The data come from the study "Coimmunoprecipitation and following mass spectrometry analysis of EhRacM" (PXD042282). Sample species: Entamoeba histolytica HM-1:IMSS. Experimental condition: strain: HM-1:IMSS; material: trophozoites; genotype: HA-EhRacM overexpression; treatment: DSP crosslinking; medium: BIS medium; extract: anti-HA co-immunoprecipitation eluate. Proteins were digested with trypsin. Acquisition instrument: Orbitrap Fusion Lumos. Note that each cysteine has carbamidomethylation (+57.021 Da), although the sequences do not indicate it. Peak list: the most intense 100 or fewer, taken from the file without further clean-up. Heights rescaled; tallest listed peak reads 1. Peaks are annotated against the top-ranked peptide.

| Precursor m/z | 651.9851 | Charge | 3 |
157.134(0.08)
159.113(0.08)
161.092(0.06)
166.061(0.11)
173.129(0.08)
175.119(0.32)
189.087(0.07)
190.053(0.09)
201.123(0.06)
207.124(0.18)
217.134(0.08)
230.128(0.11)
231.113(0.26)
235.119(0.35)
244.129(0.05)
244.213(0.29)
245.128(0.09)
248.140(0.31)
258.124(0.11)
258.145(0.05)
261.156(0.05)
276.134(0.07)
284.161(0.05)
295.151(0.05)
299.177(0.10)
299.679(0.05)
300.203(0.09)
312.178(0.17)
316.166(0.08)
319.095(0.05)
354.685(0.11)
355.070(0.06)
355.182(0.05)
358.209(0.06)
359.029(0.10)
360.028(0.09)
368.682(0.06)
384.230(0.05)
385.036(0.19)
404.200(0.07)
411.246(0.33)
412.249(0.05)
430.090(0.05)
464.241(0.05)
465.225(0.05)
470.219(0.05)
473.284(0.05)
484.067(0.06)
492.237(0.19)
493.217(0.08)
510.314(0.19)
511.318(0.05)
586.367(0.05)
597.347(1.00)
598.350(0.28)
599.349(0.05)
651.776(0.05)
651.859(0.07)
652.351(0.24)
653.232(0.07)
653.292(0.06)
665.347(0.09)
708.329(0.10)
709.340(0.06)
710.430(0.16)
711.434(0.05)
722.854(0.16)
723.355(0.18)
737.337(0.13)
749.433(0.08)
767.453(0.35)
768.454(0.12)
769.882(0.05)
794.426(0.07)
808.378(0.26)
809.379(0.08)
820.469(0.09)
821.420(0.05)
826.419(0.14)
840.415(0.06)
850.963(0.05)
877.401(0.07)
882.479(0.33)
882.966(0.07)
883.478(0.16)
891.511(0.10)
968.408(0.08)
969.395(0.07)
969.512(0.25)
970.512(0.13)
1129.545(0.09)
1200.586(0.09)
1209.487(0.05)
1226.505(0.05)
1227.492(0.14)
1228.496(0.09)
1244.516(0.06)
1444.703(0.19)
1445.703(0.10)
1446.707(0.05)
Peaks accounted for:
IS-CO internal 173.129
y1 175.119
IS internal 201.123
PH-CO internal 207.124
FP-CO internal 217.134
PH internal 235.119
FP internal 245.128
a2 248.140
b2-H2O 258.124
GIS internal 258.145
b2 276.134
y2-NH3 295.151
y5^2 299.177
y5^2 iso1 299.679
y2 312.178
PFA internal 316.166
b6-H2O^2 368.682
y7^2 384.230
b7-H2O^2 404.200
y3 411.246
y3 iso1 412.249
b4-H2O 492.237
b8^2 493.217
y4 510.314
y4 iso1 511.318
y5 597.347
y5 iso1 598.350
y5 iso2 599.349
y6 710.430
y6 iso1 711.434
y13^2 722.854
y13^2 iso1 723.355
b6-NH3 737.337
y7 767.453
y7 iso1 768.454
b7-NH3 808.378
b7-NH3 iso1 809.379
y8 882.479
y8 iso1 883.478
b8-NH3 968.408
y9 969.512
y9 iso1 970.512
y10 1129.545
y11 1200.586
b11-H2O 1226.505
b11-NH3 1227.492
b11-NH3 iso1 1228.496
b11 1244.516
y13 1444.703
y13 iso1 1445.703
y13 iso2 1446.707
Proposed peptide: QFPHPFACSN(deam)GISVVHR
Probability correct: 99%
Modifications: deamidation on N10; Formula: C87H128N26O24S; Monoisotopic mass: 1952.9316 Da; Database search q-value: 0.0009; Protein: Glycosyltransferase, putative (EHI_085980, C4M353); Observed mass: 1952.933 Da; Residues the ladder does not order: Q1-F2, P3-H4, P5-F6